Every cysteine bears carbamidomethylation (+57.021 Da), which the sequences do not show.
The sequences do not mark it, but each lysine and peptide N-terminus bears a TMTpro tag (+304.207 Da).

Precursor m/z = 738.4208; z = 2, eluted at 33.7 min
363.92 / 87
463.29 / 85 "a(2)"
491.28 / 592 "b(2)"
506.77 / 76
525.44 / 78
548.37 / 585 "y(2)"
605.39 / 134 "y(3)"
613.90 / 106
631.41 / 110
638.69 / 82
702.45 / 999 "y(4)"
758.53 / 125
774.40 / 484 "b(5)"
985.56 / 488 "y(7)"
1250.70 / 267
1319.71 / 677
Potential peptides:
  GEPGEPGPK (99%)
PTMs: only the fixed ones
Chemical formula: C53[13C]14H108N12[15N]4O20
Explained intensity: 68%
Cleavages seen: 4 of 8
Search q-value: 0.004
Protein match: Collagen alpha-3(VI) chain (COL6A3, P12111)
Location: 2273-2281
Observed mass: 1474.827 Da

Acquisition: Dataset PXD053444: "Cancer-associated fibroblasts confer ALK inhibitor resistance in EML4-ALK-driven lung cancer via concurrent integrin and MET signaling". Sampled organism(s): Homo sapiens. Recorded for this sample: run type: fraction series; extract: whole proteome (no phospho-enrichment); tmt channels: vehicle (DMSO) or ALK inhibitor (AL1), monoculture or coculture with fibroblasts, 4 replicates each; fraction: 08. Proteolysis: trypsin. Mass spectrometer used: Q Exactive.